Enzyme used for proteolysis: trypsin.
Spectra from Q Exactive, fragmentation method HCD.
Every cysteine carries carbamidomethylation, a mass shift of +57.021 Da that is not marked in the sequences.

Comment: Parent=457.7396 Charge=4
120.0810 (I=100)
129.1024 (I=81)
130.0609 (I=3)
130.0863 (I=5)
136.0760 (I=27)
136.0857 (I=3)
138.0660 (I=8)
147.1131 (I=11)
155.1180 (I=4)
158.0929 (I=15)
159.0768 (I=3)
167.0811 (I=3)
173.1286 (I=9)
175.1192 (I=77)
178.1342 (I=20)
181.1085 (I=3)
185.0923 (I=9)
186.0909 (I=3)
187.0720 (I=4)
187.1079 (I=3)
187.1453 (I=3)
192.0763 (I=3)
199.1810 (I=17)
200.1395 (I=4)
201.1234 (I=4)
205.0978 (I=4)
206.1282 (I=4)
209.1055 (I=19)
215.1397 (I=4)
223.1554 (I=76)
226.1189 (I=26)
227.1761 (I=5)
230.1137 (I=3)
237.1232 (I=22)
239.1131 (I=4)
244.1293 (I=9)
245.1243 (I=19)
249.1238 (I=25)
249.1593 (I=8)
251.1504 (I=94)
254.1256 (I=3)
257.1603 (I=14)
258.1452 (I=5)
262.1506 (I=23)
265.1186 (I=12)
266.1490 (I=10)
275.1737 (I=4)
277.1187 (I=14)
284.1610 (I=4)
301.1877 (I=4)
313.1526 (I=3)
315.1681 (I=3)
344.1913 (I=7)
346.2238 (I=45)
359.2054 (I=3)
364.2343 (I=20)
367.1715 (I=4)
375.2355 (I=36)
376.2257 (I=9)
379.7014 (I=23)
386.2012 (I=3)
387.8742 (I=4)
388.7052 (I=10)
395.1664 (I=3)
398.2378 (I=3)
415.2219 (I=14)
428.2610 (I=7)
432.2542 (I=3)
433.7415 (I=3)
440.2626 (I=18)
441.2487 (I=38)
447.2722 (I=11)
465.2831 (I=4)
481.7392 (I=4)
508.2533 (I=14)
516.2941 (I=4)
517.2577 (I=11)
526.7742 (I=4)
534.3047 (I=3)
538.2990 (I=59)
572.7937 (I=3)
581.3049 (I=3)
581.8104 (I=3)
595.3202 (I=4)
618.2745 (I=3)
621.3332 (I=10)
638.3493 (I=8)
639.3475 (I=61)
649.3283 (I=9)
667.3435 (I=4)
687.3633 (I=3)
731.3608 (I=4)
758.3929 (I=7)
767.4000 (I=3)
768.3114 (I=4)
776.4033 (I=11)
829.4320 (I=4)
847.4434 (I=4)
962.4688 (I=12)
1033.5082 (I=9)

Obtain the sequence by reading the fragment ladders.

The precursor's neutral mass is 1826.929 Da, given m/z 457.7396 and charge 4+.

The y series is read from the C-terminus and starts from water plus a proton (19.018):
y1 175.1192: +156.1014 = R
y2 262.1506: +87.0314 = S
y3 375.2355: +113.0849 = L/I
y4 538.2990: +163.0635 = Y
y5 639.3475: +101.0485 = T
y6 776.4033: +137.0558 = H
y7 847.4434: +71.0401 = A
y8 962.4688: +115.0254 = D
y9 1033.5082: +71.0394 = A
From the end of the y ladder to the whole peptide (MH+): 794.43 = a stretch of undetermined residues

b fragments, read from the N-terminus, starting with one proton (1.007):
b2 251.1504: +250.1431 = possibly H + L/I (order not shown)
b3 364.2343: +113.0839 = L/I
b4 465.2831: +101.0488 = T
b6 667.3435: +202.0604 = possibly A + M, or D + S (order not shown)

Joining the ladders at b 667.3435 and y 1033.5082: 128.09 = K

From these steps alone: [gap 250.1431]LT[gap 202.0604]KADAHTYLSR. L = Leu or Ile.

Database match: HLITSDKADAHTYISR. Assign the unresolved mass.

- HL: calculated 250.143, observed 250.1431
- SD: calculated 202.059, observed 202.0604
The peptide's calculated mass is 1826.928 Da.

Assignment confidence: 99%
Peak labels: 136.0760 immonium Y, 158.0929 y1-NH3, 159.0768 internal AD-CO, 173.1286 internal IS-CO, 175.1192 y1, 181.1085 internal AH-CO, 187.0720 internal AD, 187.1453 internal IT-CO, 199.1810 internal LI-CO, 200.1395 internal KA, 201.1234 internal IS, 209.1055 internal AH, 215.1397 internal IT, 223.1554 a2, 227.1761 internal LI, 237.1232 internal TY-CO, 239.1131 internal HT, 244.1293 internal DK, 245.1243 y2-NH3, 251.1504 b2, 262.1506 y2, 265.1186 internal TY, 315.1681 internal DKA, 346.2238 b3-H2O, 364.2343 b3, 375.2355 y3, 379.7014 y6-H2O++, 386.2012 internal KADA, 387.8742 y10+++, 388.7052 y6++, 395.1664 internal ADAH, 415.2219 y7-H2O++, 433.7415 b8++, 447.2722 b4-H2O, 465.2831 b4, 481.7392 y8++, 508.2533 y9-H2O++, 517.2577 y9++, 526.7742 b10++, 534.3047 b5-H2O, 538.2990 y4, 572.7937 y10-NH3++, 581.3049 y10++, 581.8104 y10++ iso1, 621.3332 y5-H2O, 639.3475 y5, 649.3283 b6-H2O, 667.3435 b6, 758.3929 y6-H2O, 776.4033 y6, 829.4320 y7-H2O, 847.4434 y7, 962.4688 y8, 1033.5082 y9